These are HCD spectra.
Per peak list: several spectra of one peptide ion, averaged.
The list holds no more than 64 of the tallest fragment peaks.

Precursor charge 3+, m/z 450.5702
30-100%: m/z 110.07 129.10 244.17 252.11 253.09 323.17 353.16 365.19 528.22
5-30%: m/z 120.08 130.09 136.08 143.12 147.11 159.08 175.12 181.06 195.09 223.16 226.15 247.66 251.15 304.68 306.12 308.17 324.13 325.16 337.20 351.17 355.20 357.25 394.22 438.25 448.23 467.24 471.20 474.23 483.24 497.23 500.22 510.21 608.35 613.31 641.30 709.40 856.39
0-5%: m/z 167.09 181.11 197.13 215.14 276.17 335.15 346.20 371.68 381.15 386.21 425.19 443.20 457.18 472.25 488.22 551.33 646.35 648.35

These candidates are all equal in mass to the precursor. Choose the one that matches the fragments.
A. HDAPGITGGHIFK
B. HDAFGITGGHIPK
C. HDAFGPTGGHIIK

B fits best. Matching the b and y ions to the spectrum gives 3 for A, 18 for B and 5 for C.

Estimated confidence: 99%
Ion assignments:
y1	147.11
y2	244.17
y3	357.25
y4 2+	247.66
y5	551.33
y5 2+	276.17
y6	608.35
y6 2+	304.68
y7	709.40
y7 2+	355.20
b2	253.09
b3	324.13
b4	471.20
b5	528.22
b6	641.30
b7 2+	371.68
b9	856.39
b10 2+	497.23
y1-H2O	129.10
y1-NH3	130.09
y2-H2O	226.15
y7-H2O 2+	346.20
b3-H2O	306.12
b5-H2O	510.21
b10-H2O 2+	488.22
a4	443.20
a5	500.22
a6	613.31
int. TG	159.08
int. GH-CO	167.09
int. GH	195.09
int. IT-H2O	197.13
int. IT	215.14
int. HI-CO	223.16
int. HI	251.15
int. GGH	252.11
int. GHI	308.17
int. TGGH	353.16
int. GGHI	365.19
immonium H	110.07
immonium F	120.08